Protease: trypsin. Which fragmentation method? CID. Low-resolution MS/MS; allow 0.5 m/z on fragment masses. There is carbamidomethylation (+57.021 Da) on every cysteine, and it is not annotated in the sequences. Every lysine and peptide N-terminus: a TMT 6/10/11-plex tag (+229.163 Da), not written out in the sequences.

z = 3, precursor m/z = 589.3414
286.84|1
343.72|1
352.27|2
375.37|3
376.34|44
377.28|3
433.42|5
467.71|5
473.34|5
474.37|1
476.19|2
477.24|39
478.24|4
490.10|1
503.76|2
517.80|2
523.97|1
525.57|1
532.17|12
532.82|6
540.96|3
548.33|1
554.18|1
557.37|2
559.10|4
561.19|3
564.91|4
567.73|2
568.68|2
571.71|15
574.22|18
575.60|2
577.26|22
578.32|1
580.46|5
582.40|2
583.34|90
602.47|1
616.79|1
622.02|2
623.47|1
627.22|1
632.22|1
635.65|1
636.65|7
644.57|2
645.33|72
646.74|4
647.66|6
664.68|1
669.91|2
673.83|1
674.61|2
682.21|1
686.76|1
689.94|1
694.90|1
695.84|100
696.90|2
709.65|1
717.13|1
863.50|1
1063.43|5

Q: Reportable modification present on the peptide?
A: No, nothing to report.

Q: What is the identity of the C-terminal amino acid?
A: K (lysine).

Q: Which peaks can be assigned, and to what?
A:
y1: 376.34
y2: 477.24
y4(2+): 352.27
b7(2+): 467.71
b8: 1063.43
b8(2+): 532.17
b10(2+): 645.33
b2-H2O: 473.34
b11(2+) or y11(2+): 695.84
prec-H2O(3+): 583.34
b2-H2O 13C: 474.37
y2 13C: 478.24

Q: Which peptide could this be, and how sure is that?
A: FNGVSEAELLTK 99%

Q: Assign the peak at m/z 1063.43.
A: Peak at m/z 1063.43, assigned b8: the first 8 residues (FNGVSEAE), charge 1+.

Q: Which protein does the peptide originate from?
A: G/T mismatch-specific thymine DNA glycosylase (Tdg, P56581), residues 122 to 133.

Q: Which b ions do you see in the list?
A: b7, b8 and b10.